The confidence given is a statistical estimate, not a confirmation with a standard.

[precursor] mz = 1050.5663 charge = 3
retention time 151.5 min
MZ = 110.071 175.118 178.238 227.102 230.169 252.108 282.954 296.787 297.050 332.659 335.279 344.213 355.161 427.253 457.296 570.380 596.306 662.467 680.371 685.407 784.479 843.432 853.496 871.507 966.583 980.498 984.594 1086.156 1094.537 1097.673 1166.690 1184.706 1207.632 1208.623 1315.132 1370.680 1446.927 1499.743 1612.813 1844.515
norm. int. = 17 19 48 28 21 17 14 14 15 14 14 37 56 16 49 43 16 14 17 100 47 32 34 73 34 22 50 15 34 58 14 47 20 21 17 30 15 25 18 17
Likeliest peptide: [TMT6plex]-NLIDVSLLSPEQLQYLNHYYQTIR (0.99)
Molecular formula: C141[13C]4H226N35[15N]O42 | Intensity explained: 75% | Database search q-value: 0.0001 | Measured neutral mass: 3148.677 Da
Labelled peaks: 110.071 -> immonium H | 175.118 -> y1 | 227.102 -> int PE | 230.169 -> whole tag | 252.108 -> int NH | 344.213 -> b1 | 355.161 -> int PEQ | 457.296 -> b2 | 570.380 -> b3 | 596.306 -> int PEQLQ | 680.371 -> y5 | 685.407 -> b4 | 784.479 -> b5 | 843.432 -> y6 | 853.496 -> b6-H2O | 871.507 -> b6 | 966.583 -> b7-H2O | 980.498 -> y7 | 984.594 -> b7 | 1094.537 -> y8 | 1097.673 -> b8 | 1166.690 -> b9-H2O | 1184.706 -> b9 | 1370.680 -> y10

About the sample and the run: Sample origin: Felis catus. Sample details: material: kidney medulla. enzyme=trypsin. Instrument: Orbitrap Fusion Lumos.